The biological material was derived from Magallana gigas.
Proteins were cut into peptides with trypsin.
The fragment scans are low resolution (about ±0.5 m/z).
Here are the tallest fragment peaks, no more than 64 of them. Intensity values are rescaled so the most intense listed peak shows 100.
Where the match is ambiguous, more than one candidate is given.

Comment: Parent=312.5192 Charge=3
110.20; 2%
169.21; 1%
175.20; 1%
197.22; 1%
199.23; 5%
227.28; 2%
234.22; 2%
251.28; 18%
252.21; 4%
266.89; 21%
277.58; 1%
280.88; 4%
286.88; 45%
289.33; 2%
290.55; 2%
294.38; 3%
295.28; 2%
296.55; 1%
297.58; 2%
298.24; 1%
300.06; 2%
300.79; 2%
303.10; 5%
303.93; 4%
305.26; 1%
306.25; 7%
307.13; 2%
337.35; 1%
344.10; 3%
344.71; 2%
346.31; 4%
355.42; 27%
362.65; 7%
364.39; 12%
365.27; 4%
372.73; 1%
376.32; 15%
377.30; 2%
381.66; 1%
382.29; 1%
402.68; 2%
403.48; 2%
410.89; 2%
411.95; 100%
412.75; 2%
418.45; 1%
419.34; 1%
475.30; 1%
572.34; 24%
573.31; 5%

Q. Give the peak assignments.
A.
376.32  y3 +SNR
572.34  y5 +PV
286.88  y5²⁺
355.42  y6²⁺ +H
411.95  y7²⁺ +L
227.28  b2 +LL
364.39  b3 +H
280.88  b5²⁺ +PV
199.23  a2
110.20  imm. H
365.27  b3 M+1
377.30  y3 M+1
573.31  y5 M+1

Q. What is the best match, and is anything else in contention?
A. LLHPVSNR (0.99)

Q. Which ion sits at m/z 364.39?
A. m/z 364.39 is b3: the first 3 residues (LLH), charge 1+.

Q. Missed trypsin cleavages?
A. None present.